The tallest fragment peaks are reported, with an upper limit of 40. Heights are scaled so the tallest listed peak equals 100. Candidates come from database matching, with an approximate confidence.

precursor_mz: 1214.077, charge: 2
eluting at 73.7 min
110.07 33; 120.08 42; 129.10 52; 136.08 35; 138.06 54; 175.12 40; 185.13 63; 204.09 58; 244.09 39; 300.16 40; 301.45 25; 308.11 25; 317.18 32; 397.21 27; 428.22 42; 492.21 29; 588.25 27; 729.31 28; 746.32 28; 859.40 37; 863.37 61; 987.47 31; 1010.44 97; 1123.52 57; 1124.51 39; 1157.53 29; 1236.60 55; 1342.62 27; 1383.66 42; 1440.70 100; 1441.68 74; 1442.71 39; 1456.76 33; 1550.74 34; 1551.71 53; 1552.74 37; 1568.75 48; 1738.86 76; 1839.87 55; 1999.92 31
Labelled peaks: imm. H = 110.07; imm. F = 120.08; b2 = 185.13; internal DQ = 244.09; b3 = 300.16; b4 = 428.22; y7 = 492.21; b5 = 588.25; b7 = 746.32; b8 = 859.40; y10 = 863.37; b9 = 987.47; y11 = 1010.44; y12 = 1123.52; y23^2+ = 1157.53; y13 = 1236.60; y14 = 1383.66; y15 = 1440.70; y16-H2O = 1550.74; y16-NH3 = 1551.71; y16 = 1568.75; y18 = 1738.86; y20 = 1999.92
Rank 1: LADQC[Carbamidomethyl]TGLQGFLIFHSFGGGTGSG
Reliability: confident
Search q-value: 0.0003; Precursor neutral mass: 2426.139 Da; Specificity: one end was not made by the enzyme; Residues whose order the peaks leave open: H15-F17, G18-G24

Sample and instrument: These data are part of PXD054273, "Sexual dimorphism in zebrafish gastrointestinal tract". The origin of the sample is Danio rerio. Recorded for this sample: material: gastrointestinal tract. Proteins were cut into peptides with trypsin. Fragmentation: HCD; instrument: Q Exactive HF.